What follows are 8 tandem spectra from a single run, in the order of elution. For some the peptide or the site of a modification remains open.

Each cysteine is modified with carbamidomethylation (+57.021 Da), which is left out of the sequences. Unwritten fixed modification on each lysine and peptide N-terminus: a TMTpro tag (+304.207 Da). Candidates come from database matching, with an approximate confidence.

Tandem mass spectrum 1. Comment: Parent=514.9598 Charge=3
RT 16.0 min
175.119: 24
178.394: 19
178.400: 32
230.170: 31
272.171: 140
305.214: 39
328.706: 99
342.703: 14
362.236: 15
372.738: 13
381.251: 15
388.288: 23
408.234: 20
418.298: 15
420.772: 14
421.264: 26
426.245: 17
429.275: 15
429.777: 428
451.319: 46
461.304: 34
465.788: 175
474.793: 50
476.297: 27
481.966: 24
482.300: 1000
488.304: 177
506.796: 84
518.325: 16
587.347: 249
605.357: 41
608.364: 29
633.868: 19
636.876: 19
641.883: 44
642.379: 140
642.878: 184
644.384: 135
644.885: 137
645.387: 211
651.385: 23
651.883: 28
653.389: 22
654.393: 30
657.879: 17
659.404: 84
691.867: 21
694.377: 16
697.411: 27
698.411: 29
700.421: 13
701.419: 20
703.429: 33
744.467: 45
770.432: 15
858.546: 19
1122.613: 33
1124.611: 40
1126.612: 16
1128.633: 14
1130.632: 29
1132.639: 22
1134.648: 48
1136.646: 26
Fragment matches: 305.214 is intact tag, 362.236 is b1, 372.738 is y4-NH3²⁺, 381.251 is y4²⁺, 408.234 is int. PPGR, 421.264 is y5-NH3²⁺, 429.777 is y5²⁺, 451.319 is y1, 461.304 is b2, 482.300 is prec-H3PO4³⁺, 518.325 is b3, 587.347 is b4-H3PO4, 744.467 is y4-NH3, 858.546 is y5
Peptide call: GVGS[Phospho]PPGRK
Confidence: 0.99
Monoisotopic mass: 1541.8576 Da
Matched intensity: 44%
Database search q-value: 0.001
Protein: Histone-lysine N-methyltransferase NSD2 (NSD2, O96028)

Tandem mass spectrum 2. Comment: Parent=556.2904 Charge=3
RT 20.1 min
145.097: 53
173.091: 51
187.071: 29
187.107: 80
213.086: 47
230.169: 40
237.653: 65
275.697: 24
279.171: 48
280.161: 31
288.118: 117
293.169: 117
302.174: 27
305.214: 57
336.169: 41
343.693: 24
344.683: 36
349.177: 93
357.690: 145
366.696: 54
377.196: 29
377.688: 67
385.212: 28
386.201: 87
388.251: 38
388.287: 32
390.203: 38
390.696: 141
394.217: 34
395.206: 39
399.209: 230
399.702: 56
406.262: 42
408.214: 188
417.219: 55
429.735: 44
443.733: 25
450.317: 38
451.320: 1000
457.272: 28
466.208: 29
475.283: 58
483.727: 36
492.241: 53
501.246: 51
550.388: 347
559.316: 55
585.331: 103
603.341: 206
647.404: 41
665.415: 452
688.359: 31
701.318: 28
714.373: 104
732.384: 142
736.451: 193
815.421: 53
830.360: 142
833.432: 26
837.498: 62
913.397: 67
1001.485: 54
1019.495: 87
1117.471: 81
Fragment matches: 145.097 is int. TA-CO, 173.091 is int. TA, 187.071 is int. AD, 275.697 is y2²⁺, 288.118 is int. TAD, 305.214 is intact tag, 406.262 is b1, 451.320 is y1, 475.283 is b2-H3PO4, 550.388 is y2, 603.341 is b3-H3PO4, 647.404 is y3-H2O, 665.415 is y3, 701.318 is b3, 732.384 is b4-H3PO4, 736.451 is y4, 830.360 is b4, 833.432 is b5-H3PO4, 837.498 is y5, 913.397 is b5-H2O, 1019.495 is b7-H3PO4, 1117.471 is b7
Peptide call: TS[Phospho]QETADVK
Confidence: 0.95
Monoisotopic mass: 1665.8472 Da
Matched intensity: 56%
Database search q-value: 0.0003
Protein: Nuclear pore complex protein Nup93 (NUP93, Q8N1F7)

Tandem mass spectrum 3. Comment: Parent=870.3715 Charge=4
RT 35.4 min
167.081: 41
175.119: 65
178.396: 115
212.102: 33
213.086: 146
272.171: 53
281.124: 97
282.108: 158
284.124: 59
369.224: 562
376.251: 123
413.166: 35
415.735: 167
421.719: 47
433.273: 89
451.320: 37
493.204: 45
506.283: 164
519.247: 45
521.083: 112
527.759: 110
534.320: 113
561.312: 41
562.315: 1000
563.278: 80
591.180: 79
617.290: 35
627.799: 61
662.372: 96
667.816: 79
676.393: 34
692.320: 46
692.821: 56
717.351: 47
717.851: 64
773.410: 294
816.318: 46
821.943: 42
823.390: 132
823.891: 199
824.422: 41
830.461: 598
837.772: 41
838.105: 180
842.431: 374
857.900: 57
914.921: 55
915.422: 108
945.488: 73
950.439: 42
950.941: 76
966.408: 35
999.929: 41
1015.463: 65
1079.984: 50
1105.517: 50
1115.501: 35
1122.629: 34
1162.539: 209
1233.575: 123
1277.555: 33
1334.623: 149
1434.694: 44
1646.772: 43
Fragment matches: 175.119 is y1, 212.102 is int. PN, 213.086 is int. PD, 272.171 is y2, 284.124 is int. GEP, 369.224 is y3, 376.251 is b1, 413.166 is int. PDAE, 415.735 is y8²⁺, 433.273 is b2, 506.283 is y4, 534.320 is a3, 562.315 is b3, 591.180 is int. PNS[Phospho]PD, 617.290 is y12²⁺, 662.372 is y6, 667.816 is y13²⁺, 717.351 is y14²⁺, 717.851 is y14²⁺+i, 773.410 is b5, 823.390 is y16²⁺, 823.891 is y16²⁺+i, 830.461 is y8, 842.431 is b6-H3PO4, 857.900 is y17-H3PO4²⁺, 914.921 is y18-H3PO4²⁺, 915.422 is y18-H3PO4²⁺+i, 945.488 is y9, 950.439 is y19-H3PO4²⁺, 950.941 is y19-H3PO4²⁺+i, 1105.517 is y10, 1162.539 is y11, 1233.575 is y12, 1334.623 is y13
Peptide call: AGEPNS[Phospho]PDAEEANS[Phospho]PDVTAGCDPAGVHPPR
Confidence: 0.99
Monoisotopic mass: 3477.4506 Da
Matched intensity: 75%
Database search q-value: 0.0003
Protein: RNA cytosine C(5)-methyltransferase NSUN2 (NSUN2, Q08J23)

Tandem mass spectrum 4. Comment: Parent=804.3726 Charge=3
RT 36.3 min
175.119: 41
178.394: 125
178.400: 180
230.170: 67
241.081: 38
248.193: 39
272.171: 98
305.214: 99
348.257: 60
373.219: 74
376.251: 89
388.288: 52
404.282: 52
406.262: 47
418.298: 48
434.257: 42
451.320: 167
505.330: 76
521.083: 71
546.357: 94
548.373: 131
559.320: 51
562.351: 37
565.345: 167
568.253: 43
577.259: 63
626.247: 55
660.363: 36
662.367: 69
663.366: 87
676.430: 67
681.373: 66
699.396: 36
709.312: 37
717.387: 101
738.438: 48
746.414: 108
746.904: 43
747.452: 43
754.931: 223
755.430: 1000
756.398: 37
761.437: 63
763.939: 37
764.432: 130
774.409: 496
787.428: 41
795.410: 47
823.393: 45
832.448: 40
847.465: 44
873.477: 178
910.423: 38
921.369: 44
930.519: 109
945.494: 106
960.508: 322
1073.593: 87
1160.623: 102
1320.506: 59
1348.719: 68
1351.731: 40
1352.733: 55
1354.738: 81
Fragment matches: 175.119 is y1, 272.171 is y2, 305.214 is intact tag, 373.219 is y3, 406.262 is b1, 559.320 is y5, 660.363 is y6, 663.366 is b4-H2O, 681.373 is b4, 717.387 is y7, 756.398 is y8-H2O, 774.409 is y8, 823.393 is b5-H2O, 873.477 is y9, 910.423 is b6-H3PO4, 960.508 is y10, 1073.593 is y11, 1160.623 is y12, 1320.506 is b9-H2O
Peptide call: TSSTCS[Phospho]NESLSVGGTSVTPR
Confidence: 0.40
Runners-up: TS[Phospho]STCSNESLSVGGTSVTPR, 0.25; TSS[Phospho]TCSNESLSVGGTSVTPR, 0.25; TSST[Phospho]CSNESLSVGGTSVTPR, 0.05
The fragments leave the site open.
Protein: TBC1 domain family member 4 (TBC1D4, O60343)

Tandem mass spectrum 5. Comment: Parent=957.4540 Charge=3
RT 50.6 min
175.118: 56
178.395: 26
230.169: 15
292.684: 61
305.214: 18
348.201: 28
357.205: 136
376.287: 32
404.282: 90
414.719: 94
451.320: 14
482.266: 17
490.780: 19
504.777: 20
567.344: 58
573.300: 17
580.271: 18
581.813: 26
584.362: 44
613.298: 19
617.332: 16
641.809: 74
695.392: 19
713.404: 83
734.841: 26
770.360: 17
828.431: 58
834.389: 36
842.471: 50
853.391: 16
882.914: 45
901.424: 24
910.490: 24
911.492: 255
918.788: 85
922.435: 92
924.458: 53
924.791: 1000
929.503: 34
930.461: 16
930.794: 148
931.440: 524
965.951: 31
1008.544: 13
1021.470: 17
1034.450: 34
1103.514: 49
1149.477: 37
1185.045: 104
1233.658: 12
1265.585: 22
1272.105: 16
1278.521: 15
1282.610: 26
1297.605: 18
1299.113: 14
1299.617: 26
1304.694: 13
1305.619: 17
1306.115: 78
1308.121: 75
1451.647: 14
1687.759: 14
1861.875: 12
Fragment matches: 175.118 is y1, 292.684 is y5²⁺, 305.214 is intact tag, 348.201 is y6-H2O²⁺, 357.205 is y6²⁺, 376.287 is a1, 404.282 is b1, 414.719 is y7²⁺, 567.344 is b2, 584.362 is y5, 613.298 is y12²⁺, 641.809 is y13²⁺, 695.392 is y6-H2O, 713.404 is y6, 734.841 is y15²⁺, 770.360 is y16²⁺, 828.431 is y7, 834.389 is y18²⁺, 842.471 is b4, 882.914 is y19²⁺, 911.492 is b5-H3PO4, 922.435 is y20-H2O²⁺, 924.791 is prec-H3PO4³⁺, 931.440 is y20²⁺, 965.951 is y21-H3PO4²⁺, 1008.544 is b6-H3PO4, 1103.514 is y23-H3PO4²⁺, 1185.045 is y24-H3PO4²⁺, 1233.658 is b9-H3PO4, 1265.585 is y13-NH3, 1282.610 is y13, 1299.617 is b24-H3PO4²⁺, 1304.694 is b10-H3PO4, 1451.647 is y15-NH3, 1861.875 is y20
Peptide call: VYFQS[Phospho]PPGAAGEGPGGADDEGPVRR
Confidence: 0.99
Monoisotopic mass: 2869.3357 Da
Matched intensity: 78%
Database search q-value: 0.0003
Protein: Protein phosphatase 1 regulatory subunit 14B (PPP1R14B, Q96C90)

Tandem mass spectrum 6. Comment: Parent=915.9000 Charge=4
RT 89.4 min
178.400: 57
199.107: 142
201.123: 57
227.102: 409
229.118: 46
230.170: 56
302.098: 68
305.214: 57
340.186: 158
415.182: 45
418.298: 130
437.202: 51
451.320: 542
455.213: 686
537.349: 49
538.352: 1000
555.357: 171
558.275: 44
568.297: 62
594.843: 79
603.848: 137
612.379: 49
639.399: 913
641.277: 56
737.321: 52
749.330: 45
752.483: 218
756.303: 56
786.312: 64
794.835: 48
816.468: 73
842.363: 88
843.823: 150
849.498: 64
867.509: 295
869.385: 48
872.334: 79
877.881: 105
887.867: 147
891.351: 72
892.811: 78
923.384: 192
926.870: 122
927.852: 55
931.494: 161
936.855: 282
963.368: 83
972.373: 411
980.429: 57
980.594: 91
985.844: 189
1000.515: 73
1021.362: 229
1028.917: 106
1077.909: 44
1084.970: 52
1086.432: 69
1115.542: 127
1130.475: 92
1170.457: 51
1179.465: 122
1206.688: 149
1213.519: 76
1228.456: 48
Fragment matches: 199.107 is int. EP-CO, 201.123 is int. LD-CO, 227.102 is int. EP, 229.118 is int. LD, 302.098 is int. EDG, 305.214 is intact tag, 340.186 is int. PEL, 418.298 is b1, 451.320 is y1, 455.213 is int. PELD, 537.349 is b2-H2O, 538.352 is y2, 555.357 is b2, 558.275 is b8-H3PO4²⁺, 568.297 is int. PELDL, 594.843 is y8-H2O²⁺, 603.848 is y8²⁺, 612.379 is b3, 639.399 is y3, 752.483 is y4, 786.312 is b11-H3PO4²⁺, 816.468 is b5, 843.823 is b12-H3PO4²⁺, 849.498 is y5-H2O, 867.509 is y5, 872.334 is b13-H3PO4²⁺, 892.811 is b12²⁺, 931.494 is b6, 936.855 is b14-H3PO4²⁺, 972.373 is b15-H3PO4²⁺, 980.594 is y6, 985.844 is b14²⁺, 1000.515 is b7-H3PO4, 1021.362 is b15²⁺, 1028.917 is b16-H3PO4²⁺, 1077.909 is b16²⁺, 1115.542 is b8-H3PO4, 1206.688 is y8, 1213.519 is b8
Peptide call: LHGGFDS[Phospho]DCS[Phospho]EDGEALNGEPELDLTSK
Confidence: 0.99
Monoisotopic mass: 3659.5873 Da
Matched intensity: 81%
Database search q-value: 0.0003
Protein: GTP-binding protein 1 (GTPBP1, O00178)

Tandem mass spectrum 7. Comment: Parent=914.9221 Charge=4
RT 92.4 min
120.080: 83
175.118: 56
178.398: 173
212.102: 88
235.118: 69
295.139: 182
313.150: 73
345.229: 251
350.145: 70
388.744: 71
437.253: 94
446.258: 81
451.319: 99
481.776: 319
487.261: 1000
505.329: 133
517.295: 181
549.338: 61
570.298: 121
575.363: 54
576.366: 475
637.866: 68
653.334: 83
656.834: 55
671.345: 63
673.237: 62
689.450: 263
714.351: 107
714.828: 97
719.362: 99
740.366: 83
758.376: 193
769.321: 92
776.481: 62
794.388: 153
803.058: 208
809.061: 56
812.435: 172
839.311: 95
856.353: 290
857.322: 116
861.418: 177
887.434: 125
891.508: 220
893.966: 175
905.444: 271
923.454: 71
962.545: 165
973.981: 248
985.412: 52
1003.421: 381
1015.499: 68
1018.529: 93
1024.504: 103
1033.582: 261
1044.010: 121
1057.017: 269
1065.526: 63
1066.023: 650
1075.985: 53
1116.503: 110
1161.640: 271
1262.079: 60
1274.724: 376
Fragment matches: 120.080 is F immonium, 175.118 is y1, 212.102 is int. PGG, 235.118 is int. PH, 313.150 is int. PGGT, 350.145 is int. PHD, 487.261 is y5, 505.329 is b2, 570.298 is y6-H3PO4, 576.366 is b3, 671.345 is y7-H3PO4, 673.237 is int. PHDYC, 689.450 is b4, 714.828 is y14²⁺, 758.376 is y8-H3PO4, 769.321 is y7, 776.481 is b5, 812.435 is b13²⁺, 856.353 is y8, 891.508 is b6, 893.966 is b14²⁺, 905.444 is y9-H3PO4, 962.545 is b7, 973.981 is b15²⁺, 985.412 is y9-H2O, 1003.421 is y9, 1015.499 is b16-H2O²⁺, 1018.529 is y10-H3PO4, 1024.504 is b16²⁺, 1033.582 is b8, 1066.023 is b17-H3PO4²⁺, 1116.503 is y10, 1161.640 is b9, 1262.079 is b21-H2O²⁺, 1274.724 is b10
Peptide call: TVAISDAAQLPHDYCTT[Phospho]PGGTLFSTT[Phospho]PGGTR
Confidence: 0.85
Runners-up: TVAISDAAQLPHDYCT[Phospho]TPGGTLFSTT[Phospho]PGGTR, 0.10
The fragments leave the site open.
Monoisotopic mass: 3655.6592 Da
Matched intensity: 66%
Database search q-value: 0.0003
Protein: Eukaryotic translation initiation factor 4E-binding protein 2 (EIF4EBP2, Q13542)

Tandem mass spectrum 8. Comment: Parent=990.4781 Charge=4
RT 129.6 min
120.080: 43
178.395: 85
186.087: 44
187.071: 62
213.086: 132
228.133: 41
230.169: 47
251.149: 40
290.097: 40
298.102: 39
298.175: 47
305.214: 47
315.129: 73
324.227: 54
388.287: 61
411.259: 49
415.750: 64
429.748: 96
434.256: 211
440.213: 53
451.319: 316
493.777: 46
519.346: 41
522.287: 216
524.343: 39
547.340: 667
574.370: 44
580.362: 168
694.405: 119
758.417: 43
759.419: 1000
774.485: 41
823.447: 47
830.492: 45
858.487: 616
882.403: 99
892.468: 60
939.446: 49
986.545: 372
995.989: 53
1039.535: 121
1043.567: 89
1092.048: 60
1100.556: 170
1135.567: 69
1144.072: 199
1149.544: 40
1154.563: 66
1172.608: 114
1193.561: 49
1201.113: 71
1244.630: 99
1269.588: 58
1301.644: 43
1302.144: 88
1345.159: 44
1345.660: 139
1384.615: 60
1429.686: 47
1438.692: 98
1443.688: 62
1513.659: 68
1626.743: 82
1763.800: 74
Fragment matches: 120.080 is F immonium, 186.087 is int. QG, 187.071 is int. GE, 213.086 is int. PD, 228.133 is int. VQ, 251.149 is int. LH, 290.097 is int. SDS, 298.175 is int. ISP, 305.214 is intact tag, 315.129 is int. QGE, 324.227 is int. PLL, 411.259 is int. ISPL, 434.256 is b1, 440.213 is int. PDVQ, 451.319 is y1, 519.346 is a2, 547.340 is b2, 574.370 is int. PLLLH, 580.362 is y2, 694.405 is y3, 759.419 is b4, 823.447 is y4, 830.492 is a5, 858.487 is b5, 882.403 is y12-H3PO4²⁺, 892.468 is y5-H3PO4, 986.545 is b6, 1039.535 is y6-H3PO4, 1043.567 is b7, 1100.556 is y16-H3PO4²⁺, 1144.072 is y17-H3PO4²⁺, 1149.544 is y16²⁺, 1154.563 is y7-H3PO4, 1172.608 is b8, 1269.588 is y8-H3PO4, 1301.644 is y20-H3PO4²⁺, 1302.144 is y20-H3PO4²⁺+i, 1345.660 is b22-NH3²⁺, 1384.615 is y9-H3PO4, 1443.688 is b11-H2O, 1513.659 is y10-H3PO4, 1626.743 is y11-H3PO4, 1763.800 is y12-H3PO4
Peptide call: ELPDVQGESDSISPLLLHLEDDDFS[Phospho]ENEK
Confidence: 0.99
Monoisotopic mass: 3957.8906 Da
Matched intensity: 81%
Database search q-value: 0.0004
Protein: MAX gene-associated protein (MGA, Q8IWI9)

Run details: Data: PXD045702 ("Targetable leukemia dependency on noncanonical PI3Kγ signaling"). Sample from Homo sapiens. Experimental condition: extract: phosphopeptide enrichment (Fe-NTA). Enzyme used for proteolysis: trypsin. These are HCD spectra acquired on Orbitrap Fusion Lumos.